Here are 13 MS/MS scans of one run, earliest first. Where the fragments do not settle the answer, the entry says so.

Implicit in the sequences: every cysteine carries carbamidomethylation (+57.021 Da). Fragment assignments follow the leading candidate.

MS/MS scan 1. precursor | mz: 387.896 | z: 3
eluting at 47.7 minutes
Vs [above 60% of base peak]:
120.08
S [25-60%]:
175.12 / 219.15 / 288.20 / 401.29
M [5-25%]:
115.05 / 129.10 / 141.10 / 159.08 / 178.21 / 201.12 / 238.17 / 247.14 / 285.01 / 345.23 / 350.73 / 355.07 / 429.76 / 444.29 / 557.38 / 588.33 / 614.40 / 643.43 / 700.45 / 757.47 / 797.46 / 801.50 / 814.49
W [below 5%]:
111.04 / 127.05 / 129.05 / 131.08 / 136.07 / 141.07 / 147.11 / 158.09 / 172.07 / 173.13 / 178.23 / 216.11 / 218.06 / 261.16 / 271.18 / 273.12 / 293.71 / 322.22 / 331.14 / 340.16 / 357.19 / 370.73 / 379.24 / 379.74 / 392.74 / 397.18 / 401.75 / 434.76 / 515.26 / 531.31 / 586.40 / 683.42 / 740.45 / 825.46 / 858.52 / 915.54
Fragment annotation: 175.12: y1 +R, 288.20: y2 +L, 401.29: y3 +I, 643.43: y4 +K(gg), 322.22: y4++, 757.47: y5 +N, 379.24: y5++, 814.49: y6 +G, 915.54: y7 +T, 247.14: b2 +FV, 158.09: y1-NH3, 271.18: y2-NH3, 740.45: y5-NH3, 370.73: y5-NH3++, 797.46: y6-NH3, 219.15: a2, 131.08: internal TG-CO, 141.07: internal TG-H2O, 159.08: internal TG, 172.07: internal GN, 173.13: internal VT-CO, 201.12: internal VT, 273.12: internal TGN, 357.19: internal NK(gg), 515.26: internal TGNK(gg), 120.08: immonium F
Candidates:
- FVTGNK(gg)ILR: firm, 99%
Mods: a diglycine remnant of ubiquitin on K6; Matched intensity: 66%; Order not fixed by the main ion series: F1-V2

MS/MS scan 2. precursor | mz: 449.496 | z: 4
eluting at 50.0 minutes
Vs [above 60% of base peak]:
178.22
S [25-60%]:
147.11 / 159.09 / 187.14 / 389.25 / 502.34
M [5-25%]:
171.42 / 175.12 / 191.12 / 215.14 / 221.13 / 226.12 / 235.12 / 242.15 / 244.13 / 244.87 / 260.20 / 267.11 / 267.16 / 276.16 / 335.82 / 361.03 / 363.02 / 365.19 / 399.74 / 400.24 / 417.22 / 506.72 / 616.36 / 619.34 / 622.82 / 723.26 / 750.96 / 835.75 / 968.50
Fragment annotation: 175.12: y1 +R, 276.16: y2 +T, 389.25: y3 +L, 502.34: y4 +I, 267.11: b2 +EH, 399.74: y6-NH3++, 226.12: internal ATA-H2O, 242.15: internal ALG, 244.13: internal ATA
Candidates:
- EHYHATALGAK(gg)ILTR: good, 90%
Mods: a diglycine remnant of ubiquitin on K11; Matched intensity: 27%; Order not fixed by the main ion series: E1-H2, Y3-K11

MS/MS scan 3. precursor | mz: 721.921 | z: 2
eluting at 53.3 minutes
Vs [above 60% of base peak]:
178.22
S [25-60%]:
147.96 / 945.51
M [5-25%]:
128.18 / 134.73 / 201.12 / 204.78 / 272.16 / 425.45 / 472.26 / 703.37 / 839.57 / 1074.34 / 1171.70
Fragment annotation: 703.37: y7, 945.51: y8 +K(gg), 1171.70: y10 +LI, 201.12: b2 +TV, 272.16: b3 +A
Candidates:
- TVALIK(gg)SAAVAER: good, 90%
Mods: a diglycine remnant of ubiquitin on K6; Matched intensity: 36%; Order not fixed by the main ion series: T1-V2, S7-R13

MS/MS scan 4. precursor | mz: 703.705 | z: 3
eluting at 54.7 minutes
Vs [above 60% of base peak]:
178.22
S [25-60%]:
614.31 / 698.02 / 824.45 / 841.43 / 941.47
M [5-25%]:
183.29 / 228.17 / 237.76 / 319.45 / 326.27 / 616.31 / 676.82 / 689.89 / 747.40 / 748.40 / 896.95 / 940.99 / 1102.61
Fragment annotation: 614.31: y6, 824.45: y8 +PI, 841.43: y15++, 748.40: b12++, 896.95: y16-NH3++, 698.02: precursor-NH3+++, 228.17: internal VK
Candidates:
- K(gg)GQEVCVKIEPIPGESPK: tentative, 50%
- KGQEVCVK(gg)IEPIPGESPK: speculative, 5%

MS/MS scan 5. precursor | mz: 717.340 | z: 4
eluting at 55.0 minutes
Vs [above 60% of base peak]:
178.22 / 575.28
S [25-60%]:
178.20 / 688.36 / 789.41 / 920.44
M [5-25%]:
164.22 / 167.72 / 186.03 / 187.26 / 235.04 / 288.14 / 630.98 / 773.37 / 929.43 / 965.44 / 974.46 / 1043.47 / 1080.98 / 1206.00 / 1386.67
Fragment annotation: 575.28: y5, 288.14: y5++, 688.36: y6 +L, 789.41: y7 +T, 920.44: y8 +M, 1386.67: b12, 974.46: y9-NH3, 929.43: b17-H2O++, 965.44: b18-NH3++, 1080.98: b20-H2O++
Candidates:
- SKIK(gg)DDGPSQSESATETAMTLPSESR: speculative, 30%
- SK(gg)IKDDGPSQSESATETAMTLPSESR: speculative, 25%

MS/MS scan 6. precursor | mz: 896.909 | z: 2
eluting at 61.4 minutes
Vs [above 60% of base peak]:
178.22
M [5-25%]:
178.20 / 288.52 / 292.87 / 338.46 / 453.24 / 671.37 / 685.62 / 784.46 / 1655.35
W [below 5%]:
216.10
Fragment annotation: 671.37: b5, 784.46: b6 +I, 216.10: y2-H2O
Candidates:
- DTK(gg)VLIEDTDDEANT: tentative, 60%

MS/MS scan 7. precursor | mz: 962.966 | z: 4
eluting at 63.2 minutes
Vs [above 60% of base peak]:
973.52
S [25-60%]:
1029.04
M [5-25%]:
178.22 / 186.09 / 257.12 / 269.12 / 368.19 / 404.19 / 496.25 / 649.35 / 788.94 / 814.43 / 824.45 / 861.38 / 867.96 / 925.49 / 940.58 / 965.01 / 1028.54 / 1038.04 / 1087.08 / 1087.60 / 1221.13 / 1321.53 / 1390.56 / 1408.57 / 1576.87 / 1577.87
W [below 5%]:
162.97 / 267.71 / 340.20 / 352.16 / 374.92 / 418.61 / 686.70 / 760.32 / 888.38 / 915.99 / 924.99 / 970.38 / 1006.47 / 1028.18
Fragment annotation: 940.58: y7, 1576.87: y13, 788.94: y13++, 824.45: y14++ +A, 867.96: y15++ +S, 924.99: y16++ +N, 973.52: y17++ +P, 649.35: y17+++, 1087.08: y19++ +VQ, 1221.13: y22++ +PGN, 814.43: y22+++, 186.09: b2 +NA, 257.12: b3 +A, 404.19: b4 +F, 861.38: b10, 1321.53: b15, 1408.57: b16 +S, 915.99: y16-H2O++, 965.01: y17-NH3++, 1028.54: y18-H2O++, 1029.04: y18-NH3++, 1390.56: b16-H2O, 269.12: internal PGN, 368.19: internal PGNV, 496.25: internal PGNVQ, 925.49: y16++ 13C, 1577.87: y13 13C
Candidates:
- NAAFGQSGGAGSDSNSPGNVQPNSAPSVESHPVLEK(gg)LK: good, 85%
Mods: a diglycine remnant of ubiquitin on K36; Matched intensity: 81%; Order not fixed by the main ion series: N1-A2, G5-A10, G11-N15, P17-N19, V20-Q21, P26-H31, P32-K38

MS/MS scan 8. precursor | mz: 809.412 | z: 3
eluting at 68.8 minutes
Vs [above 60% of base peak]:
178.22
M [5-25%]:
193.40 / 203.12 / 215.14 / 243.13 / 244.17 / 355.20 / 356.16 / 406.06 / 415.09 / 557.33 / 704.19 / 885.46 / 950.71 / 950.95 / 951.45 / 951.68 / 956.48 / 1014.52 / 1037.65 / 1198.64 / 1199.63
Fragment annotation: 244.17: y2 +PK, 557.33: y5 +ALE, 885.46: y8 +EQA, 1014.52: y9 +E, 1198.64: y11 +AL, 243.13: b2 +EL, 355.20: y3-H2O, 356.16: b3-H2O, 215.14: a2
Candidates:
- ELMVQK(gg)QQEALEEQAALEPK: good, 90%
Mods: a diglycine remnant of ubiquitin on K6; Matched intensity: 33%; Order not fixed by the main ion series: E1-L2, M3-E9, A10-L11, E13-A15, A16-E18, P19-K20

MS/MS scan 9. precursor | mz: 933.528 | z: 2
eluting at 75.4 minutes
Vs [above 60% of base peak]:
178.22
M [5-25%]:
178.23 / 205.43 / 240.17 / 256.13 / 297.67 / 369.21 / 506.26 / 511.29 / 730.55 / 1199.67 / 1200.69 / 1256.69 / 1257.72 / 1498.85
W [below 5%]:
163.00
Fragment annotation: 506.26: y4, 1199.67: y9, 1256.69: y10 +G, 256.13: b3 +SPA, 369.21: b4 +I, 511.29: b6 +AA
Candidates:
- SPAIAAVGPIK(gg)QLPDFK: good, 90%
Mods: a diglycine remnant of ubiquitin on K11; Matched intensity: 28%; Order not fixed by the main ion series: S1-A3, P9-L13, P14-K17

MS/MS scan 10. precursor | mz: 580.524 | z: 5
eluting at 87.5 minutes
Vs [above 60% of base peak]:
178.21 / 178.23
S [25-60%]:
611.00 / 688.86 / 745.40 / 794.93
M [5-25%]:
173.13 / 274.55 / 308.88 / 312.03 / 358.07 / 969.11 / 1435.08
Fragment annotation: 688.86: y13++, 745.40: y14++ +L, 794.93: y15++ +V, 611.00: y17+++ +LE
Candidates:
- LVEVQCLLLLEVLGGSHKHAVDGAVK(gg): speculative, 30%
- LVEVQCLLLLEVLGGSHK(gg)HAVDGAVK: speculative, 30%

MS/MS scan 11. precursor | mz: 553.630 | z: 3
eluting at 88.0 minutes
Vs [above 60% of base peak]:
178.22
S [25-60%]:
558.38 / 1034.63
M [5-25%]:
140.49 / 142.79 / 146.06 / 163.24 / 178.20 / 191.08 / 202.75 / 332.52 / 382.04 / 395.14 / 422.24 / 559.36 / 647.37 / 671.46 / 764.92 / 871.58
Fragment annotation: 558.38: y5, 671.46: y6 +L, 871.58: y8 +SI, 1034.63: y9 +Y, 647.37: y11++ +CV, 191.08: a2, 395.14: internal SFC
Candidates:
- MSFCVYSILGVVKR: good, 90%
Mods: only the fixed ones; Matched intensity: 39%; Order not fixed by the main ion series: M1-F3, C4-V5, S7-I8, G10-R14

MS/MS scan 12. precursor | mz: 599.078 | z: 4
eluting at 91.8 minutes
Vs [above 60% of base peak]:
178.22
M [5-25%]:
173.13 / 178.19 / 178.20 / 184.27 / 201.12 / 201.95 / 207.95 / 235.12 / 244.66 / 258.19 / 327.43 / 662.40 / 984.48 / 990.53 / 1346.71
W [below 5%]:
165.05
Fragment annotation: 662.40: y6, 1346.71: y11, 201.12: b2 +TV, 173.13: a2
Candidates:
- TVITEEFKVPDK(gg)MVGFIIGR: tentative, 45%
- TVITEEFK(gg)VPDKMVGFIIGR: speculative, 15%

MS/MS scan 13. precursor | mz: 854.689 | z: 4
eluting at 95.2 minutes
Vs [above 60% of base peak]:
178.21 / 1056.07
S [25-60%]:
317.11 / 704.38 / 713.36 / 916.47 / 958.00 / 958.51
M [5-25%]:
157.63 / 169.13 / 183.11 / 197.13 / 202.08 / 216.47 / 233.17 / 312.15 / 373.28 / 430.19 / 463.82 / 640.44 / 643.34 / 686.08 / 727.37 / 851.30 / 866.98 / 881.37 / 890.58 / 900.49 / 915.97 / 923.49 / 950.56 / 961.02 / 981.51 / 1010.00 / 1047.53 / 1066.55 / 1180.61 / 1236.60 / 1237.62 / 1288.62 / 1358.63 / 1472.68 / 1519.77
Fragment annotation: 373.28: y3 +ILK, 640.44: y6 +PAV, 890.58: y8 +HL, 900.49: y15++, 958.00: y16++ +D, 1056.07: y18++ +PV, 704.38: y18+++, 727.37: b5, 1472.68: b24++, 1288.62: b10-NH3, 312.15: internal PVD, 958.51: y16++ 13C
Candidates:
- EVQQK(gg)YNMGLPVDFDQYNELHLPAVILK: good, 90%
Mods: a diglycine remnant of ubiquitin on K5; Matched intensity: 33%; Order not fixed by the main ion series: E1-K5, Y6-L10, P11-V12, F14-L20, H21-L22, P23-A24, I26-K28

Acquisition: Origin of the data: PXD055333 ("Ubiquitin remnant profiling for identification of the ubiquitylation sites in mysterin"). Organism(s): Homo sapiens. Experimental condition: strain: HEK293T; material: cells; genotype: mysterin RZ finger mutant (H4509A) overexpression; extract: K-ε-GG ubiquitin remnant peptide enrichment. Digestion was done with trypsin. Instrument = Orbitrap Fusion Lumos; fragmentation = HCD.